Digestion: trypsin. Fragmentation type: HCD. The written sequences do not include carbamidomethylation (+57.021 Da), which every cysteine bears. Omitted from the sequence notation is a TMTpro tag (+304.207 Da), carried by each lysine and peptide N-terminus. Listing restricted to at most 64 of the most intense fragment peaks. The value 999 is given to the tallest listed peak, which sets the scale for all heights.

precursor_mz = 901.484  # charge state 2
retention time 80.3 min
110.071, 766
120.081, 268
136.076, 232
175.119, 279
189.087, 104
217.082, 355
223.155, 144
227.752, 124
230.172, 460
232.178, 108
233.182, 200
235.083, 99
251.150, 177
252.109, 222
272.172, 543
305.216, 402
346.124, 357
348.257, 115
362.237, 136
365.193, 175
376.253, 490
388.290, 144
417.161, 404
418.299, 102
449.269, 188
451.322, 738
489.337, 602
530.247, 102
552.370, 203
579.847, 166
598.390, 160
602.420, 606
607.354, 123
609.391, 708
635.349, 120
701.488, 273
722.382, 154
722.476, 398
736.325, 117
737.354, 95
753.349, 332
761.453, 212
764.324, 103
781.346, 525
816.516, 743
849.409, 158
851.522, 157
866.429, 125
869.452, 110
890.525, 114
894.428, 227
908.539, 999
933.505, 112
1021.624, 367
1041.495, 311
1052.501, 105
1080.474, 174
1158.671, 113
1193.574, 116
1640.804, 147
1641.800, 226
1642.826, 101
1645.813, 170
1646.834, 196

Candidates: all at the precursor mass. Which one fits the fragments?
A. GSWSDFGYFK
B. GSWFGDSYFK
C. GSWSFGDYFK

C fits best. A count of matched b and y ions gives 8 for A, 7 for B and 10 for C.

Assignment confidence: high
Identified fragments:
120.081 → Imm-F
136.076 → Imm-Y
305.216 → whole tag
362.237 → b1
449.269 → b2
451.322 → y1
598.390 → y2
607.354 → a3
635.349 → b3
722.382 → b4
761.453 → y3
869.452 → b5
933.505 → y5
1041.495 → b7